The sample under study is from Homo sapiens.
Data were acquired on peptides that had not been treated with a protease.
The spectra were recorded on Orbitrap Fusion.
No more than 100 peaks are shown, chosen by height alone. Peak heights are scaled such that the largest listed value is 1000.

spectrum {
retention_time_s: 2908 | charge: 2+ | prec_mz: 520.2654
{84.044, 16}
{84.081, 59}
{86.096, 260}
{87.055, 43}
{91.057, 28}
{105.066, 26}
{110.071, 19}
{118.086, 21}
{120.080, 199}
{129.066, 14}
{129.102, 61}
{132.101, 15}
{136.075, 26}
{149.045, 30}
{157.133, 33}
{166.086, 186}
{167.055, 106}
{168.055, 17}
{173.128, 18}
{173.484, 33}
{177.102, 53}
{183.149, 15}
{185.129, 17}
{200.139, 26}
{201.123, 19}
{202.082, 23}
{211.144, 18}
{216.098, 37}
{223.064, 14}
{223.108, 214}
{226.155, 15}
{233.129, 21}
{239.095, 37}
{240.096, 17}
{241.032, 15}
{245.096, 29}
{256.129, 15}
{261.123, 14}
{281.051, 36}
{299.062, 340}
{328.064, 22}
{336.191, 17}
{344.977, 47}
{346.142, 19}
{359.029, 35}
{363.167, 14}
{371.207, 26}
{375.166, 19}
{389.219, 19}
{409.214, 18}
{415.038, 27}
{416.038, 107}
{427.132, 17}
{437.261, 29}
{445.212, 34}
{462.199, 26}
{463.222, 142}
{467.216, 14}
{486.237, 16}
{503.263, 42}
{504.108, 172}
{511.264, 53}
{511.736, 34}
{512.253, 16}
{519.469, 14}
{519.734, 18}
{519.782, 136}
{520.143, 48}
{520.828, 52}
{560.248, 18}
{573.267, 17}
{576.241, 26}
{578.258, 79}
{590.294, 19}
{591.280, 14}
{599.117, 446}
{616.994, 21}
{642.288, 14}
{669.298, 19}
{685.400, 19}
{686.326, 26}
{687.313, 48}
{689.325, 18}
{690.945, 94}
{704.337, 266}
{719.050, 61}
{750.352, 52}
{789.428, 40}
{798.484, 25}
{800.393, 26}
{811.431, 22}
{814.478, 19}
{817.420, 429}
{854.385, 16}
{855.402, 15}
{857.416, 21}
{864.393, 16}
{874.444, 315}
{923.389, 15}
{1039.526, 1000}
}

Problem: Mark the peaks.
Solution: y1 166.09; y2 223.11; y3 336.19; b2 226.16; b3 389.22; b4 503.26; b5 590.29; b6 704.34; b7 817.42; b7++ 409.21; b8 874.44; b3-H2O 371.21; b4-NH3 486.24; b5-NH3 573.27; b6-H2O 686.33; b6-NH3 687.31; b7-NH3 800.39; b8-NH3 857.42; a7 789.43; prec-H2O++ 511.26; prec 1039.53; internal PYN 375.17; internal PYNS 462.20; internal PYNSN 576.24; internal PYNSNI 689.33; imm. K-NH3 84.08; imm. L/I 86.10; imm. N 87.06; imm. F 120.08; imm. Y 136.08

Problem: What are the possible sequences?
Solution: KPYNSNIGF
Posterior probability: 99%

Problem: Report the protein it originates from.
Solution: Polypeptide N-acetylgalactosaminyltransferase 17 (GALNT17, Q6IS24), residues 384 to 392.

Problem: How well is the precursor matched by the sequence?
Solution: The calculated m/z equals 520.2640; accordingly, the error equals +2.7 ppm.